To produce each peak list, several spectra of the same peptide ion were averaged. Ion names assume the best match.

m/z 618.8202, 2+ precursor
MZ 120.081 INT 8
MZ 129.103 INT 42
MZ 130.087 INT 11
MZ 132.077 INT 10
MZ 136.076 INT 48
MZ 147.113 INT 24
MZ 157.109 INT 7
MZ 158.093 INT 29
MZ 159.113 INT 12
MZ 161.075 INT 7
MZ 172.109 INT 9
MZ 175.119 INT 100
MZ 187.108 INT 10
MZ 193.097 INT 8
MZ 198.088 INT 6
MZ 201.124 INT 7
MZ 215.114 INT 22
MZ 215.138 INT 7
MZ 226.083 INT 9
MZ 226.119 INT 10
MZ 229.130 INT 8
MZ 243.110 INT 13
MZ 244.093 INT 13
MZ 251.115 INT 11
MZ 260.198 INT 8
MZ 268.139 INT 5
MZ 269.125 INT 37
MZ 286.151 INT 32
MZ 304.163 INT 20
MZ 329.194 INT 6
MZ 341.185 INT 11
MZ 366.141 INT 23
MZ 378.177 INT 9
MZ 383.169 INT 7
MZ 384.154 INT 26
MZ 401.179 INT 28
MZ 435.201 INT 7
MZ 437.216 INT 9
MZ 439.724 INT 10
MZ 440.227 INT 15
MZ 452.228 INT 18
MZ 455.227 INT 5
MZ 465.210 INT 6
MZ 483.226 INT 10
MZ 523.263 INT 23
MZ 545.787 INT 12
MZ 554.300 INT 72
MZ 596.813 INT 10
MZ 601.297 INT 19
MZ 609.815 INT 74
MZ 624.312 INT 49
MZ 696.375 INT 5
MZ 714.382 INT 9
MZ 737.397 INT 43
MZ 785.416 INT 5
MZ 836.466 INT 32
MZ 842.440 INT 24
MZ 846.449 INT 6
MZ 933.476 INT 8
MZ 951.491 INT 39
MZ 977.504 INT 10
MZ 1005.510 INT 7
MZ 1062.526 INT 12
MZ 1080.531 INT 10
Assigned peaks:
mz,ion
175.119,y1 +R
452.228,y4 +GYG
523.263,y5 +A
624.312,y6 +T
737.397,y7 +L
836.466,y8 +V
951.491,y9 +D
554.300,y10(2+) +R
286.151,b2 +ER
401.179,b3 +D
714.382,b6 +VLT
785.416,b7 +A
842.440,b8 +G
1005.510,b9 +Y
1062.526,b10 +G
157.109,y1-H2O
158.093,y1-NH3
215.114,y2-NH3
378.177,y3-NH3
435.201,y4-NH3
933.476,y9-H2O
545.787,y10-NH3(2+)
268.139,b2-H2O
269.125,b2-NH3
383.169,b3-H2O
384.154,b3-NH3
483.226,b4-NH3
696.375,b6-H2O
977.504,a9
609.815,precursor-H2O(2+)
215.138,internal LT
136.076,imm. Y
Interpretation: ERDVLTAGYGR, 0.99
PTMs: none
Chemical formula: C52H85N17O18
Share of listed intensity explained: 68%
Cleavages seen: 10 of 10
Protein match: Uncharacterized protein YdiY (ydiY, P76206)
Protein's organism: Escherichia coli

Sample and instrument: organism=Escherichia coli. Precursor fragmentation: HCD.